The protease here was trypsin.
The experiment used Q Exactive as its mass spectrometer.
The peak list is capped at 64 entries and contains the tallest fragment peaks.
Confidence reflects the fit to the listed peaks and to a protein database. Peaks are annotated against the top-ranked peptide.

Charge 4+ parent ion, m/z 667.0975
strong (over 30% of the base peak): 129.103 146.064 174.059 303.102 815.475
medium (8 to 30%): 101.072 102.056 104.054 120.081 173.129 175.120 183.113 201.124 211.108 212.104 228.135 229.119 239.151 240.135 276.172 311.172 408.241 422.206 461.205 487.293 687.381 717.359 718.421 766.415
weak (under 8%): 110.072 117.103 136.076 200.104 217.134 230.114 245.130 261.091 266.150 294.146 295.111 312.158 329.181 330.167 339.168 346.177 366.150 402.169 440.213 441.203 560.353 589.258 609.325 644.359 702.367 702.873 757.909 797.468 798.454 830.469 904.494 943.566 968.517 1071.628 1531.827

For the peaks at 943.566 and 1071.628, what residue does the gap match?
gap=128.062; residue=glutamine (Q); residue mass=128.059

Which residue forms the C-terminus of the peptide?
Lysine, i.e. K.

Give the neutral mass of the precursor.
Result 2664.361 Da; calc: (m/z − 1.00728) × 4.

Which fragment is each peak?
101.072: immonium Q, 102.056: immonium E, 104.054: immonium M, 120.081: immonium F, 129.103: y1-H2O, 146.064: a1, 173.129: internal-TV-CO, 174.059: b1, 183.113: internal-TV-H2O, 201.124: internal-TV, 211.108: internal-EV-H2O, 212.104: internal-QT-H2O, 217.134: internal-PF-CO, 228.135: internal-VQ, 229.119: internal-EV, 230.114: internal-QT, 245.130: internal-PF, 276.172: internal-FK, 303.102: b2, 311.172: internal-VQT-H2O, 312.158: internal-TVE-H2O, 329.181: internal-VQT, 330.167: internal-TVE, 346.177: internal-PFT, 402.169: b3, 408.241: y8++, 461.205: internal-PFTD, 560.353: y5, 644.359: y12++, 717.359: internal-PFTDQK, 718.421: y7, 757.909: y14-NH3++, 766.415: y14++, 797.468: y8-H2O, 798.454: y8-NH3, 815.475: y8, 830.469: y15++, 943.566: y9, 968.517: y17++, 1071.628: y10, 1531.827: y14

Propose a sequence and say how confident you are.
(ac)-MEVQTVEFKPFTDQKPGTSGLRK, confident

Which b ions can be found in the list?
b1, b2 and b3.

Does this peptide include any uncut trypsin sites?
The chain stayed uncut after R22, which makes 1.